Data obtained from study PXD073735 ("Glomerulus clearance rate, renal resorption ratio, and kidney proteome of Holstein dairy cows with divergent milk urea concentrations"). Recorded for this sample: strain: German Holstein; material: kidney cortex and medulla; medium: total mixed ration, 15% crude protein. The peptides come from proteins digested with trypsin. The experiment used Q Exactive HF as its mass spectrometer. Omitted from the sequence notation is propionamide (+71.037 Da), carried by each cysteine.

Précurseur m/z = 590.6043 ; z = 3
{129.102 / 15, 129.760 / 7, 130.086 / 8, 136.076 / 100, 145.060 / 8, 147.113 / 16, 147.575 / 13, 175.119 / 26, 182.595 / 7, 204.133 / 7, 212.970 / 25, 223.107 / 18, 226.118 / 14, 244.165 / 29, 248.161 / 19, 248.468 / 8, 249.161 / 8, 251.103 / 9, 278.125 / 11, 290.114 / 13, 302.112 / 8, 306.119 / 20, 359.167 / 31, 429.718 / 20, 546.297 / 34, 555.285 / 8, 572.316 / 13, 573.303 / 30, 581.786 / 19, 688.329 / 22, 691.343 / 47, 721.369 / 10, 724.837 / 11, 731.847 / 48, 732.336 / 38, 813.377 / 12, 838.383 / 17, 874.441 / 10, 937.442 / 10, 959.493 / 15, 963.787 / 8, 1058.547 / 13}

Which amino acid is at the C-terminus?
K = lysine.

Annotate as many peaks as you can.
- 129.102: y1-H2O
- 130.086: y1-NH3
- 136.076: immonium Y
- 145.060: b2
- 147.113: y1
- 248.161: y2
- 290.114: b3-H2O
- 429.718: y8++
- 688.329: y12++
- 721.369: y7
- 731.847: y13++
- 813.377: y14++
- 1058.547: y10

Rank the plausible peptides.
GSYSCE(+14.02)VTHEGSTVTK 90%

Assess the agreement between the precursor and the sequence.
By calculation the m/z is 590.6052, which means an error of -1.5 ppm.

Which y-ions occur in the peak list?
y1, y2, y7, y8, y10, y12, y13 and y14.

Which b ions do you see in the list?
b2.